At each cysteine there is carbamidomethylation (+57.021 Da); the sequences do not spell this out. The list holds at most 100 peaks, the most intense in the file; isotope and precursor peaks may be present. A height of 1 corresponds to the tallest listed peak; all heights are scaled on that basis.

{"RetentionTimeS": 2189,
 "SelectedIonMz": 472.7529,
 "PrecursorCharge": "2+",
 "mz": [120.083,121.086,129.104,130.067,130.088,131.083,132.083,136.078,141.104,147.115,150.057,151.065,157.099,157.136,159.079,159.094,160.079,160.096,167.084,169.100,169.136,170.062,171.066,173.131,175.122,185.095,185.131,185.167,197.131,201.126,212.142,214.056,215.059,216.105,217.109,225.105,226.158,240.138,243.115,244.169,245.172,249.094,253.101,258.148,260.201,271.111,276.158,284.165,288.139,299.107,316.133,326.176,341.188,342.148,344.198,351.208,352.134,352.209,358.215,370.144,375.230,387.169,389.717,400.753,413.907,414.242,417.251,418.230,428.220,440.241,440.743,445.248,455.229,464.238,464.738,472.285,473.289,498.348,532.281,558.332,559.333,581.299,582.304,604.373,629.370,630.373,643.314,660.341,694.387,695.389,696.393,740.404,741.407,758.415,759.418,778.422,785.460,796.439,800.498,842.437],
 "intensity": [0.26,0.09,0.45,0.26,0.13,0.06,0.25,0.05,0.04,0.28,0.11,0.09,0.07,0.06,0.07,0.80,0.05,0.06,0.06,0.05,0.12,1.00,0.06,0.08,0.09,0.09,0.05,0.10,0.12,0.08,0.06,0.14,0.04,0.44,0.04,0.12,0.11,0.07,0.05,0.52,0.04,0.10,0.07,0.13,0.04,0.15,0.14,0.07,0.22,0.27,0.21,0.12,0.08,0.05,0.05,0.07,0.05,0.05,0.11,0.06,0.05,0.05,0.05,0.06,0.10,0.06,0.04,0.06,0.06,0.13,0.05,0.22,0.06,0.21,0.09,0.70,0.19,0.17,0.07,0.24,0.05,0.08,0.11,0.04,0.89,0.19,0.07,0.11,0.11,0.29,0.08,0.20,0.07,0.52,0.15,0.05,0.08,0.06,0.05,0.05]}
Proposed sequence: WEALSNPK (confidence 0.99)
Mods: none
Molecular formula: C43H65N11O13
Calculated mass: 943.4763 Da
Bond coverage: 7 of 7
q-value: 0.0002
Source protein: 6-phospho-beta-glucosidase (RAK27_03110, A0AAW9K2G9)
Location: 47-54
Species: Carnobacterium maltaromaticum
Order not shown by the fragments: none
What each peak is: 129.104 [y1-H2O]; 130.088 [y1-NH3]; 147.115 [y1]; 159.094 [immonium W]; 160.096 [immonium W iso1]; 226.158 [y2-H2O]; 244.169 [y2]; 245.172 [y2 iso1]; 288.139 [a2]; 316.133 [b2]; 341.188 [y3-NH3]; 358.215 [y3]; 387.169 [b3]; 428.220 [y4-NH3]; 445.248 [y4]; 464.238 [p-NH3++]; 464.738 [p-NH3++ iso1]; 558.332 [y5]; 559.333 [y5 iso1]; 629.370 [y6]; 630.373 [y6 iso1]; 740.404 [y7-H2O]; 741.407 [y7-H2O iso1]; 758.415 [y7]; 759.418 [y7 iso1]

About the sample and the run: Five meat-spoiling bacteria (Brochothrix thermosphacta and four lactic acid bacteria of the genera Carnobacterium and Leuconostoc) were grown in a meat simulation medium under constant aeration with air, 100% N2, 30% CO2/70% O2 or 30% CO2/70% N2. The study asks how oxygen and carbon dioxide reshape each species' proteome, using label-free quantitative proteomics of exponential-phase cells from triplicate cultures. Digestion of the proteins employed trypsin. Spectra were acquired by HCD fragmentation; the instrument was Q Exactive HF-X.